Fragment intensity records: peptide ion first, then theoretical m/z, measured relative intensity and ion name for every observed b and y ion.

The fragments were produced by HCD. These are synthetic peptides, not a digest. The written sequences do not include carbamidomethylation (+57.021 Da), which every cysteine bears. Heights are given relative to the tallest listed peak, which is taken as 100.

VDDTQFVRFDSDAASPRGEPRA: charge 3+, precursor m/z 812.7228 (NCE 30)
```
343.21  100 = y3+,
431.18  3 = b4+,
470.75  5 = y9++,
506.27  72 = y10++,
529.27  3 = y5+,
607.30  25 = y12++,
738.35  8 = y14++,
748.84  4 = b13++,
1047.48  85 = b19++,
1108.54  4 = b9+,
1223.57  9 = b10+,
1425.63  18 = b12+
```

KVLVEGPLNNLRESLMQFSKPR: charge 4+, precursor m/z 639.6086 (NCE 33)
```
175.12  62 = y1+,
228.17  27 = b2+,
272.17  36 = y2+,
317.69  17 = y5++,
341.25  13 = b3+,
400.27  12 = y3+,
440.32  16 = b4+,
460.25  11 = y11+++,
487.30  79 = y4+,
547.29  9 = y9++,
569.37  13 = b5+,
626.39  15 = b6+,
634.37  100 = y5+,
644.02  25 = y16+++,
663.02  45 = y17+++,
690.38  13 = b18+++,
706.04  26 = y18+++,
739.06  15 = y19+++,
746.41  22 = y12++,
762.43  59 = y6+,
775.44  28 = b14++,
776.75  17 = y20+++,
803.43  16 = y13++,
809.78  14 = y21+++,
831.98  57 = b15++,
860.45  42 = y14++,
893.47  19 = y7+,
897.50  21 = b16++,
965.52  45 = y16++,
994.03  82 = y17++,
1058.55  97 = y18++,
1108.09  28 = y19++
```

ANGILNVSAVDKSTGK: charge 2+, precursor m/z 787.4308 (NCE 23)
```
147.11  38 = y1+,
204.13  17 = y2+,
243.11  33 = b3+,
356.19  39 = b4+,
469.28  19 = b5+,
520.31  21 = y5+,
609.84  37 = y12++,
635.34  21 = y6+,
635.34  21 = b13++,
666.38  17 = y13++,
682.39  39 = b7+,
694.89  30 = y14++,
769.42  56 = b8+,
805.44  26 = y8+,
892.47  100 = y9+,
991.54  26 = y10+,
1105.58  60 = y11+,
1218.67  72 = y12+
```